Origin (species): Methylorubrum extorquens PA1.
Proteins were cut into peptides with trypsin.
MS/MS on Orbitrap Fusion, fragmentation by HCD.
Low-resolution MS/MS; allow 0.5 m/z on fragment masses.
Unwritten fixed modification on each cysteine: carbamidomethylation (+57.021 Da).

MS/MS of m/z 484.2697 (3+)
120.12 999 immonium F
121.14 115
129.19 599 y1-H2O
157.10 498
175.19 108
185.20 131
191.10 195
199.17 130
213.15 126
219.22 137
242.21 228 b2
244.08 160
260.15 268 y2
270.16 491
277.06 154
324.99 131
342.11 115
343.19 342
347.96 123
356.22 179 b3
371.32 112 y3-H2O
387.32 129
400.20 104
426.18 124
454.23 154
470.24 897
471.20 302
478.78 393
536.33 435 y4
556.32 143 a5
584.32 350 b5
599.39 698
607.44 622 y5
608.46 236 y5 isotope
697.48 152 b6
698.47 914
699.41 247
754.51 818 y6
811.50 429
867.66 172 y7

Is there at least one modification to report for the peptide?
Modifications to report: none.

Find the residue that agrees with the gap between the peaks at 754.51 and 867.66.
Observed 113.15, residue mass 113.08, matched to leucine or isoleucine (L/I).

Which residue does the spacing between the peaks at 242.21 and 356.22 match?
A difference of 114.01 is observed; it matches asparagine (N), residue mass 114.04.

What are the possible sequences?
IQNEVLFAFELK
Probability correct: 99%
Close rivals: none in contention

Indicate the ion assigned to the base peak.
The ion immonium F gives the peak at m/z 120.12; it corresponds to the immonium ion of phenylalanine.

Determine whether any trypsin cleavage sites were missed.
The peptide contains none.

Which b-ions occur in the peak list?
b2, b3, b5 and b6.